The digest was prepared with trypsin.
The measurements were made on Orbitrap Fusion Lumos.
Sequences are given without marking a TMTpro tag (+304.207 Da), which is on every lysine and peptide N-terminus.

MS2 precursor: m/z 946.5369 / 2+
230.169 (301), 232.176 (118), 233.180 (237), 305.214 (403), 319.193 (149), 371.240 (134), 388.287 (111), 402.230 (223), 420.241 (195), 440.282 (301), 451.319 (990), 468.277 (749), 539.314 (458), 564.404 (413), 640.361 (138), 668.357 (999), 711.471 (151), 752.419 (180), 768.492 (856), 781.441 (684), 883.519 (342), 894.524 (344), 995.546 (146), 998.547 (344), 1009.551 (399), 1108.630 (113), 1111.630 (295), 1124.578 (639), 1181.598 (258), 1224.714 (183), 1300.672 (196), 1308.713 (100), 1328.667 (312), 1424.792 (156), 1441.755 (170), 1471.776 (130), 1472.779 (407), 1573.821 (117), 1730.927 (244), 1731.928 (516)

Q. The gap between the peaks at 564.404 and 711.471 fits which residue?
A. The residue mass of phenylalanine (F) is 147.068, which matches the gap of 147.067.

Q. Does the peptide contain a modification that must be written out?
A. No, none.

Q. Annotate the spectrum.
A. {"y(1)": 451.319, "y(2)": 564.404, "y(3)": 711.471, "y(4)": 768.492, "y(5)": 883.519, "y(6)": 998.547, "y(7)": 1111.630, "y(8)": 1224.714, "y(10)": 1424.792, "b(1)": 468.277, "b(2)": 539.314, "b(3)": 668.357, "b(4)": 781.441, "b(5)": 894.524, "b(6)": 1009.551, "b(7)": 1124.578, "b(8)": 1181.598, "b(9)": 1328.667, "b(10)": 1441.755, "a(1)": 440.282, "a(3)": 640.361, "a(9)": 1300.672, "tag ion": 305.214}

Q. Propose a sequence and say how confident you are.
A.
1. YAELLDDGFLK: almost certain, 99%

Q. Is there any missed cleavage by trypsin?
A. No site was missed.

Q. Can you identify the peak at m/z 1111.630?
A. What appears at m/z 1111.630 is y(7), namely the last 7 residues (LDDGFLK), charge 1+.